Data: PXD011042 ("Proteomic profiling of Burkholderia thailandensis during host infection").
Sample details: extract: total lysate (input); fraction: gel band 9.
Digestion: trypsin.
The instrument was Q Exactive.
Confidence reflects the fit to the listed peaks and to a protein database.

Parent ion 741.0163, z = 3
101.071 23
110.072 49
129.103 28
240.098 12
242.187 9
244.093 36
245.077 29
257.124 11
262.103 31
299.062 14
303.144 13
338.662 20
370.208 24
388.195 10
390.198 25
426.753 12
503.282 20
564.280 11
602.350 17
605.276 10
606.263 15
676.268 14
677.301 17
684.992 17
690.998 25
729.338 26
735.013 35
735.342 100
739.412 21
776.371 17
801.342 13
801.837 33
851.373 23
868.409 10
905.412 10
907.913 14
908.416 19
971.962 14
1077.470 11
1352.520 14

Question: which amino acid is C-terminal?
Aspartate, symbol D.

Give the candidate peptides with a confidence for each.
- QQTQHAVEGDC[Carbamidomethyl]DIHVLKQD (confident)

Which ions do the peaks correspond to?
262.10: y2
390.20: y3
503.28: y4
602.35: y5
739.41: y6
370.21: y6²⁺
426.75: y7²⁺
564.28: y9²⁺
868.41: y15²⁺
257.12: b2
244.09: y2-H2O
245.08: y2-NH3
240.10: b2-NH3
605.28: b5-H2O
606.26: b5-NH3
303.14: b5-H2O²⁺
677.30: b6-NH3
338.66: b6-H2O²⁺
776.37: b7-NH3
388.20: b7-H2O²⁺
905.41: b8-NH3
1352.52: b12-NH3
676.27: b12-H2O²⁺
801.34: b14-H2O²⁺
801.84: b14-NH3²⁺
851.37: b15-NH3²⁺
907.91: b16-NH3²⁺
971.96: b17-NH3²⁺
101.07: a1
735.01: parent-H2O³⁺
735.34: parent-NH3³⁺
242.19: internal LK
110.07: Imm-H
908.42: b16-NH3²⁺ 13C